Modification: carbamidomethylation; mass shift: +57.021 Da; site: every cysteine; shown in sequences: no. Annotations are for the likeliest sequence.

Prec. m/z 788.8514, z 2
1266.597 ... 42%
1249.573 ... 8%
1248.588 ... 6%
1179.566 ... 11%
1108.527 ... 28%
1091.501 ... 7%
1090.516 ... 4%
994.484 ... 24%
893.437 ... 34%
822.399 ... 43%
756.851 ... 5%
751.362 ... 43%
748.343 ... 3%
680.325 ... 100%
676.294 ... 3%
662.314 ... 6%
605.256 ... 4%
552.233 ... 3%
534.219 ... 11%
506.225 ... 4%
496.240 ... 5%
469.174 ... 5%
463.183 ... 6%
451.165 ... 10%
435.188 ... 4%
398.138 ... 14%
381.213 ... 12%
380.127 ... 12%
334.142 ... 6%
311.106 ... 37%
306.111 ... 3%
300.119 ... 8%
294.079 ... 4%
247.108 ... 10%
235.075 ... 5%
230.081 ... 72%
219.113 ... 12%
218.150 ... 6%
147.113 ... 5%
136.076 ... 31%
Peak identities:
| m/z | ion |
|---|---|
| 147.113 | y1 +K |
| 218.150 | y2 +A |
| 381.213 | y3 +Y |
| 496.240 | y4 +D |
| 680.325 | y6 +PS |
| 751.362 | y7 +A |
| 822.399 | y8 +A |
| 893.437 | y9 +A |
| 994.484 | y10 +T |
| 1108.527 | y11 +N |
| 1179.566 | y12 +A |
| 1266.597 | y13 +S |
| 311.106 | b2 +YM(ox) |
| 398.138 | b3 +S |
| 469.174 | b4 +A |
| 662.314 | y6-18 |
| 1090.516 | y11-18 |
| 1091.501 | y11-17 |
| 1248.588 | y13-18 |
| 1249.573 | y13-17 |
| 247.108 | b2-64 |
| 334.142 | b3-64 |
| 380.127 | b3-18 |
| 451.165 | b4-18 |
| 756.851 | precursor-64^2+ |
| 235.075 | int. M(ox)S |
| 300.119 | int. PSD |
| 306.111 | int. M(ox)SA |
| 463.183 | int. PSDY |
| 534.219 | int. PSDYA |
| 136.076 | imm. Y |
First choice: YM(ox)SANTAAAPSDYAK
Certainty: firm, 99%
Elemental formula: C67H101N17O25S | Matched intensity: 83% | Source protein: TPR domain protein (PBR_1107, D8E017) | Observed mass: 1575.688 Da | Residues whose order the peaks leave open: Y1-M2, P10-S11

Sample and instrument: organism=Segatella baroniae B14. Prevotella bryantii B14 was grown anaerobically with or without monensin (ethanol vehicle control) and sampled over 72 h for label-free proteomics. The design compares monensin-treated and control cultures across time points, with triplicate cultures. Conditions of this sample: strain: B14; material: cells; medium: M2-B. Digestion was done with trypsin. Run on Q Exactive HF, fragmented with HCD.